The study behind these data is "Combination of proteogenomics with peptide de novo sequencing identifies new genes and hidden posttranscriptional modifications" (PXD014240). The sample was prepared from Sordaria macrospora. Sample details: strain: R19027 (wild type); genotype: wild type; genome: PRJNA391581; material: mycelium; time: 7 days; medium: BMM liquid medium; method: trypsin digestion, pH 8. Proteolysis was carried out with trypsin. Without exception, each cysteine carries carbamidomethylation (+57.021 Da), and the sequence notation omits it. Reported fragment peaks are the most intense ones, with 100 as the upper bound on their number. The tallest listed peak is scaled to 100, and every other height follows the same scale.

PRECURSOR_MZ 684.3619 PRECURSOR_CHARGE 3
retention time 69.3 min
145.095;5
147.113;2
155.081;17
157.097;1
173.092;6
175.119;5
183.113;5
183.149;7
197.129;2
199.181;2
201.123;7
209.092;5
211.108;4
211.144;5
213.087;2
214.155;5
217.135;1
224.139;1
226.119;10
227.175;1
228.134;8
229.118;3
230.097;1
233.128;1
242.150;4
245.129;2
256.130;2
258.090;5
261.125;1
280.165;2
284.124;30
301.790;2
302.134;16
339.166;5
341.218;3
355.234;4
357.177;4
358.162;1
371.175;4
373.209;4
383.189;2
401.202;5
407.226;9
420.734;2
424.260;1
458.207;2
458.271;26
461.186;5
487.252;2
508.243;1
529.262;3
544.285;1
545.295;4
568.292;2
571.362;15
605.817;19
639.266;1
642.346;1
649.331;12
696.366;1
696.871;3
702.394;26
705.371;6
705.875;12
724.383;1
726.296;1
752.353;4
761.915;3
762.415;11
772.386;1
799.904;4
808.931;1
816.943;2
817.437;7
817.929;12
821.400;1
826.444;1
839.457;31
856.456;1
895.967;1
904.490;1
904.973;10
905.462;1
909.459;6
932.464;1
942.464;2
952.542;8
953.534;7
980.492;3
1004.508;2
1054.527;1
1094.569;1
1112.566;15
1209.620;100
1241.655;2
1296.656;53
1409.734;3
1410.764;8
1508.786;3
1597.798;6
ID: DKPILEDFLAHIDHPYK
Assignment confidence: good
Elemental formula: C96H143N23O27
Precursor mass error: +5.6 ppm
Matched intensity: 7%
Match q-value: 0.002
Protein: Uncharacterized protein (SMACR_03336, A0A8S8ZG01)
Location: 1585-1601
Stretches of unproven order: D1-K2, P3-I4, L5-L9, P15-Y16
Fragment ions: 147.113 [y1]; 407.226 [y3]; 544.285 [y4]; 772.386 [y6]; 909.459 [y7]; 980.492 [y8]; 1597.798 [y13]; 904.490 [y15++]; 696.871 [b12++]; 895.967 [y15-NH3++]; 226.119 [b2-H2O]; 1054.527 [b9-NH3]